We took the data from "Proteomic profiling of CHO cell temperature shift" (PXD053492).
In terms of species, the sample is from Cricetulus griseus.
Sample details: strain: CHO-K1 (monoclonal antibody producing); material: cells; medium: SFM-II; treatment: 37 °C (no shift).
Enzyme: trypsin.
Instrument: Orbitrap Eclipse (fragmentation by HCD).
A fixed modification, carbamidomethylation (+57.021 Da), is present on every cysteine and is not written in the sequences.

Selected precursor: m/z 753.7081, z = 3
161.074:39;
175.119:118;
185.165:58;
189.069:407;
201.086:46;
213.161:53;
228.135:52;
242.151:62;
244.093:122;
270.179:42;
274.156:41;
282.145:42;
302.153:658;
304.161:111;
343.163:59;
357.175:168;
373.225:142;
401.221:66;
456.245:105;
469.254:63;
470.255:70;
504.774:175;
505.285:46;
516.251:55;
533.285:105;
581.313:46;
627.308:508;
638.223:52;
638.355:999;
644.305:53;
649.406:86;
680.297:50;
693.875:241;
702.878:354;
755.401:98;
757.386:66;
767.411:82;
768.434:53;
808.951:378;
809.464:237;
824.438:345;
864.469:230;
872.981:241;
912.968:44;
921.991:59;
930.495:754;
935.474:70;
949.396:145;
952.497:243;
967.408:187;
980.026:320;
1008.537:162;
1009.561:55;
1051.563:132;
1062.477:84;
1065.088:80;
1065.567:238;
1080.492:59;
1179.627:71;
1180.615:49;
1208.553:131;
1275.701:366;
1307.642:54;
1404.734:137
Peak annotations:
y1 +R	175.119
y3 +FF	469.254
y6 +QGL	767.411
y7 +G	824.438
y8 +Q	952.497
y9 +V	1051.563
y10 +Q	1179.627
b2 +[Acetyl]-AS	201.086
b6	680.297
b9 +EGT	967.408
b10 +I	1080.492
b11 +Q	1208.553
y8-NH3	935.474
b3-H2O	282.145
b9-H2O	949.396
b10-H2O	1062.477
VDQ internal	343.163
Top candidate: [Acetyl]-ASVDQHEGTIQVQGQGLFFR, 99%
PTMs: acetylation on the N-terminus
Molecular formula: C99H151N29O32
Monoisotopic mass: 2258.1080 Da
Mass error: -2.4 ppm
Cleavages seen: 10 of 19
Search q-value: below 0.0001
Protein: Putative protein-lysine deacylase ABHD14B (Abhd14b, G3H894)
Protein positions: 2-21
Organism: Cricetulus griseus
Neutral mass: 2258.102 Da
Residues whose order the peaks leave open: A1-S2, V3-H6, E7-T9, Q15-L17
Looks chimeric with: MGLVDQLVEPLGPGVKPPEER, 3+, precursor 754.07. Ions: b2 189.069, b3 302.153, y2 304.161, b4 401.221, y5 627.308, b6 644.305, y6 755.401, b7 757.386, y9 1008.537, y10 1065.567, y12 1275.701, y13 1404.734